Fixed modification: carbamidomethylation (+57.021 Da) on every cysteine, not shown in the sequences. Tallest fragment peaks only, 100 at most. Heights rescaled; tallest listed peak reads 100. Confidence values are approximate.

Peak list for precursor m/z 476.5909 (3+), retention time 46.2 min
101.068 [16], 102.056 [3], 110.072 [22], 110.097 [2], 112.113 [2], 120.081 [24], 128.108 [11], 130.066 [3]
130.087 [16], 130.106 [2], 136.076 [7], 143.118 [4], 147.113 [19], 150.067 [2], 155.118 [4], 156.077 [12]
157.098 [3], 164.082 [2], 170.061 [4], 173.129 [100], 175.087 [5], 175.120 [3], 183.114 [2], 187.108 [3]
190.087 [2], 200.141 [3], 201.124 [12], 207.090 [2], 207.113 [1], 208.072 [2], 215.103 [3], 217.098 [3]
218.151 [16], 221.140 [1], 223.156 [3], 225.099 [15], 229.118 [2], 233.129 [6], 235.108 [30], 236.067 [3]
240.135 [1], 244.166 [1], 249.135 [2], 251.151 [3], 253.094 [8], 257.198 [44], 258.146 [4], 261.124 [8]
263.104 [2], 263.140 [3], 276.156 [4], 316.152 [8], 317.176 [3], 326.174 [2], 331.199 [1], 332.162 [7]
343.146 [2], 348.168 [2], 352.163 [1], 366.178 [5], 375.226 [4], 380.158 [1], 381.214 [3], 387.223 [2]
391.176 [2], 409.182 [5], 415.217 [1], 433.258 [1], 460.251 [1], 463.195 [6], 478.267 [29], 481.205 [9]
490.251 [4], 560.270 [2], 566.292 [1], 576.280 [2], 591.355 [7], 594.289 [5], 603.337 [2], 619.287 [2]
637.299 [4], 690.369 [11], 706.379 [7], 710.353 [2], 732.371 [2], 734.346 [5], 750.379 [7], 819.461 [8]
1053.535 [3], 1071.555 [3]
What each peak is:
m/z 147.113: y_1 +K
m/z 218.151: y_2 +A
m/z 381.214: y_3 +Y
m/z 478.267: y_4 +P
m/z 591.355: y_5 +I
m/z 706.379: y_6 +D
m/z 819.461: y_7 +I
m/z 1071.555: y_9 +N(deam)H
m/z 201.124: b_2 +TV
m/z 258.146: b_3 +G
m/z 130.087: y_1-NH3
m/z 200.141: y_2-H2O
m/z 1053.535: y_9-H2O
m/z 183.114: b_2-H2O
m/z 240.135: b_3-H2O
m/z 173.129: a_2
m/z 157.098: int VG
m/z 187.108: int VN(deam)-CO
m/z 207.113: int YA-CO
m/z 215.103: int VN(deam)
m/z 223.156: int HI-CO
m/z 225.099: int N(deam)H-CO
m/z 229.118: int ID
m/z 233.129: int PY-CO
m/z 235.108: int YA
m/z 251.151: int HI
m/z 253.094: int N(deam)H
m/z 261.124: int PY
m/z 326.174: int DIP
m/z 332.162: int PYA
m/z 352.163: int VN(deam)H
m/z 366.178: int N(deam)HI
m/z 409.182: int GVN(deam)H
m/z 481.205: int N(deam)HID
m/z 110.072: H immonium
m/z 136.076: Y immonium
Best candidate: TVGVN(deam)HIDIPYAK [0.98]
Mods: deamidation on N5; Chemical formula: C65H102N16O20; Theoretical neutral mass: 1426.7456 Da; Error: +3.7 ppm; Cleavages seen: 10 of 12; Protein: D-lactate dehydrogenase (HMPREF9195_01426, A0AA87NM46); Location: 77-89; Neutral mass: 1426.751 Da

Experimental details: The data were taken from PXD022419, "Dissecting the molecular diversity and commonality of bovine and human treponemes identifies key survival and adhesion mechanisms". Sample conditions: material: cell pellet. Cleaved with trypsin. Instrument | Q Exactive.